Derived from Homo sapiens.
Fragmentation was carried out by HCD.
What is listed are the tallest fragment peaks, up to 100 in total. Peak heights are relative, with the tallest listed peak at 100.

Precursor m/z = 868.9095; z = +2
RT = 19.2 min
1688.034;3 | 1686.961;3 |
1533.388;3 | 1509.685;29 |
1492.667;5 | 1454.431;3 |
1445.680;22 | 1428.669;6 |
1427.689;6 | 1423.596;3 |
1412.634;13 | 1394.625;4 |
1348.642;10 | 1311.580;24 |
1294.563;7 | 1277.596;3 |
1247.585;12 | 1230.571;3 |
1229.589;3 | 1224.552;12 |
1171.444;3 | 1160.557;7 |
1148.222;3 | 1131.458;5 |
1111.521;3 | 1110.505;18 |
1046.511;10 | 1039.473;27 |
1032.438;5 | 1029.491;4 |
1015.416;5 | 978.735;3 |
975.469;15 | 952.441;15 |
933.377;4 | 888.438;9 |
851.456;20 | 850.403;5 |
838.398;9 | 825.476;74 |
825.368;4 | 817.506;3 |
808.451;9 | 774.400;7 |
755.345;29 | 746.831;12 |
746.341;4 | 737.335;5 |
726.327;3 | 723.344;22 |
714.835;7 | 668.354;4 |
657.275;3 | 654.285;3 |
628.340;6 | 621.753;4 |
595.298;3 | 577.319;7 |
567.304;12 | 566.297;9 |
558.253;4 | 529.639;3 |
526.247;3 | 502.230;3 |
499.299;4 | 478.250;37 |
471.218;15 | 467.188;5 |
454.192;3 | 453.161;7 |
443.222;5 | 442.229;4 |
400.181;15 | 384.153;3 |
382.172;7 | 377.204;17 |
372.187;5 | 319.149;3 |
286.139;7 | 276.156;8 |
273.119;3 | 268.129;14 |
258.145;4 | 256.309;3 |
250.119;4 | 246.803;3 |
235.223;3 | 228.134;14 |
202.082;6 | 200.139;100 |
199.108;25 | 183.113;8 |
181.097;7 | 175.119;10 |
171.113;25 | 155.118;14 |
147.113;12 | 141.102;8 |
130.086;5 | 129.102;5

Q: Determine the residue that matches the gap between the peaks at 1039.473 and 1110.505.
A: The distance between the peaks is 71.032, which fits the residue mass of alanine (A), 71.037.

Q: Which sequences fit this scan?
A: NIPTSNASNNM[Oxidation]VTTEK
ID confidence: confident

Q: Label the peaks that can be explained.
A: 129.10 is y1-H2O; 130.09 is y1-NH3; 147.11 is y1; 171.11 is PT-CO internal; 181.10 is PT-H2O internal; 199.11 is PT internal; 200.14 is a2; 202.08 is SN internal; 228.13 is b2; 258.15 is y2-H2O; 268.13 is PTS-H2O internal; 273.12 is SNA internal; 276.16 is y2; 286.14 is PTS internal; 377.20 is y3; 400.18 is PTSN internal; 471.22 is PTSNA internal; 478.25 is y4; 558.25 is PTSNAS internal; 577.32 is y5; 723.34 is y14-CH4SO(2+); 746.34 is y14-H2O(2+); 746.83 is y14-NH3(2+); 755.35 is y14(2+); 774.40 is y7-CH4SO; 838.40 is y7; 888.44 is y8-CH4SO; 952.44 is y8; 975.47 is y9-CH4SO; 1039.47 is y9; 1046.51 is y10-CH4SO; 1110.51 is y10; 1160.56 is y11-CH4SO; 1224.55 is y11; 1247.59 is y12-CH4SO; 1294.56 is y12-NH3; 1311.58 is y12; 1348.64 is y13-CH4SO; 1394.63 is y13-H2O; 1412.63 is y13; 1445.68 is y14-CH4SO; 1492.67 is y14-NH3; 1509.69 is y14

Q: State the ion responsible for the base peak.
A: m/z 200.139 represents a2, namely the first 2 residues (NI), charge 1+, minus CO.

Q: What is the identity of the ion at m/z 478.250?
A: For m/z 478.250, the assignment is y4: the last 4 residues (TTEK), charge 1+.